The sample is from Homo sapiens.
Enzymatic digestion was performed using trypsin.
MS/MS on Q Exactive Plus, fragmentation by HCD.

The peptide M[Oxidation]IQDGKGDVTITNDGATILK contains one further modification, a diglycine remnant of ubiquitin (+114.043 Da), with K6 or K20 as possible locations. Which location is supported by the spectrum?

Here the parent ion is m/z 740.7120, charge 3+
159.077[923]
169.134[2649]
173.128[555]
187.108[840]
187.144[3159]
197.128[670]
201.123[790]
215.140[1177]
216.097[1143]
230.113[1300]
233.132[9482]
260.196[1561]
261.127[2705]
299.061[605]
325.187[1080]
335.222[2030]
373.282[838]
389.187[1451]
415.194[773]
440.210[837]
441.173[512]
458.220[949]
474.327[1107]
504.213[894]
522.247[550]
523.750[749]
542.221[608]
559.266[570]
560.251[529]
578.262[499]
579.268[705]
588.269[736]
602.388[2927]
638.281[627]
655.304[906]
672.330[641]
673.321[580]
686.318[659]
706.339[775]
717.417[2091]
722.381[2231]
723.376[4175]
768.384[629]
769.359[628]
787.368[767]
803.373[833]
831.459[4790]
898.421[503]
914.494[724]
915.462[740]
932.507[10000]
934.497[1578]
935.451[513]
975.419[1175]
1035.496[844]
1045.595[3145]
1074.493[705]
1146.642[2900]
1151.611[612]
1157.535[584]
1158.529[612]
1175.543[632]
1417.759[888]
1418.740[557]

Ion evidence (y3(2+) at 187.144, y9 at 932.507 and y10 at 1045.595) fits K6, not K20. The modification is on K6: M[Oxidation]IQDGK[GG]GDVTITNDGATILK.

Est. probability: 99%
Assigned peaks: 173.13 (int. VT-CO) | 187.14 (y3(2+)) | 197.13 (b2-CH4SO) | 201.12 (int. VT) | 215.14 (int. TI) | 216.10 (int. TN) | 230.11 (int. GAT) | 233.13 (a2) | 260.20 (y2) | 261.13 (b2) | 325.19 (b3-CH4SO) | 373.28 (y3) | 389.19 (b3) | 415.19 (int. DGK[GG]) | 474.33 (y4) | 504.21 (b4) | 579.27 (b10-H2O(2+)) | 588.27 (b10(2+)) | 602.39 (y6) | 717.42 (y7) | 803.37 (b6) | 831.46 (y8) | 914.49 (y9-H2O) | 932.51 (y9) | 975.42 (b8) | 1045.60 (y10) | 1074.49 (b9) | 1146.64 (y11) | 1157.54 (b10-H2O) | 1158.53 (b10-H2O+i) | 1175.54 (b10) | 1417.76 (y14)